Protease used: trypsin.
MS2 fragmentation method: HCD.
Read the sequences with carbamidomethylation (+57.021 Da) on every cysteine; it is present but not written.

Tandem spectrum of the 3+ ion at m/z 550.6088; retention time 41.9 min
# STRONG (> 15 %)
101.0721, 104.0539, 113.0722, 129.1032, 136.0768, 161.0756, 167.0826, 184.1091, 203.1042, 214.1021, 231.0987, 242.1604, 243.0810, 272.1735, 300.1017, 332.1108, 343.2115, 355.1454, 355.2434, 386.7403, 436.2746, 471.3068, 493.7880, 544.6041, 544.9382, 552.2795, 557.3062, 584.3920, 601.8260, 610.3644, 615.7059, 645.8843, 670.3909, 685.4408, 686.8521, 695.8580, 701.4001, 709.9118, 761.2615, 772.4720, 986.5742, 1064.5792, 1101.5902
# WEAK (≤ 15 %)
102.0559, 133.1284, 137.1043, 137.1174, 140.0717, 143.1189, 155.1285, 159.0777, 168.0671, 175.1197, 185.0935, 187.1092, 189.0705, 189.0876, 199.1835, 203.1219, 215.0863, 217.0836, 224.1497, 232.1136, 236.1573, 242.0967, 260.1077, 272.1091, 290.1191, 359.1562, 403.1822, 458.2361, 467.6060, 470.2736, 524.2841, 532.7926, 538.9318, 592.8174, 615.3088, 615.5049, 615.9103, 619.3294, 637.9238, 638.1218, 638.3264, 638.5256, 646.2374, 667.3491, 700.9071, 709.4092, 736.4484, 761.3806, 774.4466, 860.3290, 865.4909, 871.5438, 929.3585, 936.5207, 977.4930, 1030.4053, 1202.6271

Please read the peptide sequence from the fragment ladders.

The uncharged mass of the precursor at m/z 550.6088 (3+) is 1648.805 Da.

y series, reading in from the C-terminus, initial value water plus a proton (19.018):
y1 175.1197: +156.1019 = R
y2 272.1735: +97.0538 = P
y3 343.2115: +71.0380 = A
y4 471.3068: +128.0953 = K
y5 584.3920: +113.0852 = L/I
y6 685.4408: +101.0488 = T
y7 772.4720: +87.0312 = S
y8 871.5438: +99.0718 = V
y9 986.5742: +115.0304 = D
y10 1101.5902: +115.0160 = D
Going from the last y ion to the whole peptide (MH+): 548.22 = residues not identified by this step

Together the steps give <548.22>DDVSTLKAPR, with each open stretch written as its mass. Mass does not tell L from I, so L stands for either.

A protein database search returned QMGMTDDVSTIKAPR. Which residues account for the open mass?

QMGMT weighs 548.209, for the gap of 548.22.
Peptide mass: 1648.791 Da (calculated).

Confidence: 99%
Labelled peaks: 601.83 (y(11)^2), 772.47 (y(7)), 471.31 (y(4)), 544.94 (p-NH3^3), 544.60 (p-H2O^3), 695.86 (y(13)^2), 343.21 (y(3)), 761.26 (b(7)-H2O), 685.44 (y(6)), 584.39 (y(5)), 332.11 (int(TDD)), 272.17 (y(2)), 101.07 (a(1)), 104.05 (immonium M), 386.74 (y(7)^2), 436.27 (y(8)^2), 243.08 (b(2)-NH3), 493.79 (y(9)^2), 161.08 (int(MG-CO)), 686.85 (y(13)-H2O^2), 1101.59 (y(10)), 300.10 (b(3)-NH3), 986.57 (y(9)), 189.07 (int(MG)), 242.10 (b(2)-H2O), 232.11 (a(2)), 175.12 (y(1)), 871.54 (y(8)), 592.82 (y(11)-H2O^2), 667.35 (y(12)^2), 860.33 (b(8)-H2O), 187.11 (int(VS)), 217.08 (int(TD)), 646.24 (b(6)-H2O), 260.11 (b(2)), 761.38 (y(14)^2), 272.11 (int(GMT-H2O)), 403.18 (int(DVST)), 236.16 (y(4)^2), 290.12 (int(GMT)), 189.09 (int(ST))